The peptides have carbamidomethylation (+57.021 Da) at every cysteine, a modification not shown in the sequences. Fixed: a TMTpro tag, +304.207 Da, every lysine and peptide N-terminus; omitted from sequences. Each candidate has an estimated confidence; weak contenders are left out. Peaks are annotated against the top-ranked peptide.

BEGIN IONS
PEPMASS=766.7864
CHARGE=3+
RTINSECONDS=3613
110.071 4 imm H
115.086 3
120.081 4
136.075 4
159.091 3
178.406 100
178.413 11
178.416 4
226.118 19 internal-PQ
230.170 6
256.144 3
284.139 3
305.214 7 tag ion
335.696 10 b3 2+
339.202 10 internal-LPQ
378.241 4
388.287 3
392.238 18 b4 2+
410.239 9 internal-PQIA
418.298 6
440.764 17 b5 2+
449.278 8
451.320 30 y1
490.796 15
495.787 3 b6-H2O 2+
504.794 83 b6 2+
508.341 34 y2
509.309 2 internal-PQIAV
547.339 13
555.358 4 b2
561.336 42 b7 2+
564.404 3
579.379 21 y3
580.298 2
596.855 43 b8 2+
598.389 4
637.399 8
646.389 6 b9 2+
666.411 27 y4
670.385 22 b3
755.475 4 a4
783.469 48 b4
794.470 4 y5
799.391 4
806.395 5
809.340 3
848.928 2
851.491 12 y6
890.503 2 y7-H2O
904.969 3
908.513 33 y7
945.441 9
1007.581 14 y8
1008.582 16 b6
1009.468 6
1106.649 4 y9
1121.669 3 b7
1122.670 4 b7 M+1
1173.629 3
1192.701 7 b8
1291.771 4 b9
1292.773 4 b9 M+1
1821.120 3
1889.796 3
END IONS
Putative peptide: HLDLPQIAVVGGQSAGK (secure, 98%)
Molecular formula: C90[13C]14H174N24[15N]4O29
Error: +0.9 ppm
Share of listed intensity explained: 70%
Cleavages seen: 15 of 16
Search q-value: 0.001
Protein match: Dynamin-2 (DNM2, P50570)
Protein positions: 28-44
Measured neutral mass: 2297.337 Da

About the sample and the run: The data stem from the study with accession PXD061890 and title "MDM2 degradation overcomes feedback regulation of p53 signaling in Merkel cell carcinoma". Species: Homo sapiens. Protein digestion was performed with trypsin. Precursors were fragmented using HCD; instrument: Orbitrap Fusion Lumos.